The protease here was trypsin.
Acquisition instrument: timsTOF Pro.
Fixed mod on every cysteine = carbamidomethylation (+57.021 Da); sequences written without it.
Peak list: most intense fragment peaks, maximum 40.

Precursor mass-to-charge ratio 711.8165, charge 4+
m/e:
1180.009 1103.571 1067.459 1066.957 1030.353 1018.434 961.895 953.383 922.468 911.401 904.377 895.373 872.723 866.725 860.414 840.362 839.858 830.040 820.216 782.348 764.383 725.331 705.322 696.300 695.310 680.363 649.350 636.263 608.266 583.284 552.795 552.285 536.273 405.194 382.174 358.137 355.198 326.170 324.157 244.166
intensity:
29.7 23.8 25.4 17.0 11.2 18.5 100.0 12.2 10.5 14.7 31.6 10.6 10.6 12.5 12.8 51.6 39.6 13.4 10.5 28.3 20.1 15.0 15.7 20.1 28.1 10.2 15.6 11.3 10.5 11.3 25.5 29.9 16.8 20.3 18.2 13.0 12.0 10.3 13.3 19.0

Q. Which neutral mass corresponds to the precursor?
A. M = (m/z − 1.00728) × 4 = 2843.237 Da.

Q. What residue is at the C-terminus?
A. Lysine (K)

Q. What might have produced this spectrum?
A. NDQKPEPIDEDDDDDPNKDIYEPK (very strong)

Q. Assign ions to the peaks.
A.
961.895 → y16^2+
840.362 → y14^2+ M+1
839.858 → y14^2+
904.377 → y15^2+
552.285 → y9^2+
1180.009 → y20^2+
782.348 → y13^2+
695.310 → b6-17
1067.459 → y18^2+ M+1
1103.571 → y9
405.194 → b7^2+
764.383 → y6
244.166 → y2
1018.434 → y17^2+
1066.957 → y18^2+
536.273 → y4
649.350 → y5
324.157 → int. PEP
358.137 → b3
953.383 → y16-17^2+
355.198 → y3-18
583.284 → b5
895.373 → y15-18^2+
922.468 → b8
326.170 → int. PID

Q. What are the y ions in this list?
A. y2, y4, y5, y6, y9, y13, y14, y15, y16, y17, y18 and y20.

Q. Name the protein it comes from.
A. S-phase kinase-associated protein 1 (BJG266_LOCUS15793, A0A813UL79, Adineta steineri), residues 82 to 105.

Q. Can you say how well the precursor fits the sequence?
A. Calc. m/z 711.8137, error +3.9 ppm.